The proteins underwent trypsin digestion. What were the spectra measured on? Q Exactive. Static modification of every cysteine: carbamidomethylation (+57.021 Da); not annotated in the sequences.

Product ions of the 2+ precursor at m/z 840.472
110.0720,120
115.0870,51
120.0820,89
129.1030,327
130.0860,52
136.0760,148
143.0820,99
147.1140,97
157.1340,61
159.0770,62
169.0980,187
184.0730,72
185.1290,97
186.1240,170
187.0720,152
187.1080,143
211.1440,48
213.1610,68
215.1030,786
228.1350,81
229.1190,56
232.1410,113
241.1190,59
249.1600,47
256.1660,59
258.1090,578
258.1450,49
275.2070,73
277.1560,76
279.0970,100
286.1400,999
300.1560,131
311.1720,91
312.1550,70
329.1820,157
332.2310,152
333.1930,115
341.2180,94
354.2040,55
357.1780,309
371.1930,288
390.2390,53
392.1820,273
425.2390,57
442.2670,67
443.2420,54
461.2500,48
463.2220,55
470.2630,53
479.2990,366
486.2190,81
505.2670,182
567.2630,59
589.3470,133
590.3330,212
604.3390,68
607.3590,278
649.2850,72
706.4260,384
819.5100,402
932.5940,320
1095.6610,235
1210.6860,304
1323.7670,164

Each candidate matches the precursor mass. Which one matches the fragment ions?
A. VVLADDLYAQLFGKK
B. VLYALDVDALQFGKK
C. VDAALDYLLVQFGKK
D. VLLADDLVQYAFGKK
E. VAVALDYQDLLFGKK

Candidate C. Count of matched b and y ions: 4 for A, 6 for B, 15 for C, 5 for D and 5 for E.

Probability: 0.99
Interpreted peaks: {"int. AA-CO": 115.09, "imm. F": 120.08, "y1-H2O": 129.10, "y1-NH3": 130.09, "imm. Y": 136.08, "int. AA": 143.08, "y1": 147.11, "int. AL-CO": 157.13, "int. DA-CO": 159.08, "int. AL": 185.13, "int. GK": 186.12, "int. DA": 187.07, "a2": 187.11, "int. LV": 213.16, "b2": 215.10, "int. VQ": 228.14, "int. LD": 229.12, "int. YL-CO": 249.16, "int. AAL": 256.17, "int. DAA": 258.11, "a3": 258.15, "y2": 275.21, "int. YL": 277.16, "int. DY": 279.10, "b3": 286.14, "int. ALD": 300.16, "a4": 329.18, "y3": 332.23, "int. FGK": 333.19, "int. LVQ": 341.22, "b4": 357.18, "int. DAAL": 371.19, "int. YLL": 390.24, "int. LDY": 392.18, "a5": 442.27, "int. QFGK": 461.25, "int. ALDY": 463.22, "b5": 470.26, "y4": 479.30, "int. LDYL": 505.27, "y5-NH3": 590.33, "y5": 607.36, "y6": 706.43, "y7": 819.51, "y8": 932.59, "y9": 1095.66, "y10": 1210.69, "y11": 1323.77}